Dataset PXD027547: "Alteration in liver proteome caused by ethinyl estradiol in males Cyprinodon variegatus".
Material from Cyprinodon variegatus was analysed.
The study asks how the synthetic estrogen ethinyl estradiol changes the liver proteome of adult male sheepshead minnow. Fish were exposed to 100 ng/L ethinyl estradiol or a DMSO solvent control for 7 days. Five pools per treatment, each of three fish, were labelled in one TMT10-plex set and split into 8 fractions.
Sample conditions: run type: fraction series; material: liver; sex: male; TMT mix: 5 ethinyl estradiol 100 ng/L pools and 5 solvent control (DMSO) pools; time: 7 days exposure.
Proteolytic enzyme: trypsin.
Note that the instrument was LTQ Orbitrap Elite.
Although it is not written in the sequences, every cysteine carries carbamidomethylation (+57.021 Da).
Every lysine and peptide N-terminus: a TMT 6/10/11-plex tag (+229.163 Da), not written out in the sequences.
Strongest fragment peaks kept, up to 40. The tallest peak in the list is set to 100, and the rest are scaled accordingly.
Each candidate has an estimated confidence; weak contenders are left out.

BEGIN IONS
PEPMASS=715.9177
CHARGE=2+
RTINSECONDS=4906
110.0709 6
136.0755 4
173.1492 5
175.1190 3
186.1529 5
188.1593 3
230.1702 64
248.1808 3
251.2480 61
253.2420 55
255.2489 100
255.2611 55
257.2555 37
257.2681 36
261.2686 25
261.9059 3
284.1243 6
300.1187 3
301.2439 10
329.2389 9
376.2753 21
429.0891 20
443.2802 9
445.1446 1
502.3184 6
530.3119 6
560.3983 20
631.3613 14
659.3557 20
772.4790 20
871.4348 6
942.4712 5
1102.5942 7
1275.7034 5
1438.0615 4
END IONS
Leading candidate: VNSEPDALK
Match confidence: secure, 99%
PTMs: only the fixed ones; Chemical formula: C57[13C]8H109N13[15N]2O20; Theoretical neutral mass: 1429.8182 Da; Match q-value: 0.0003; Residues the ladder does not order: P5-D6
Interpreted peaks: [(230.1702, "cleaved tag"), (284.1243, "int. PDA"), (301.2439, "a1"), (329.2389, "b1"), (376.2753, "y1"), (443.2802, "b2"), (502.3184, "a3"), (530.3119, "b3"), (560.3983, "y3"), (631.3613, "a4"), (659.3557, "b4"), (772.4790, "y5"), (871.4348, "b6"), (942.4712, "b7"), (1102.5942, "y8")]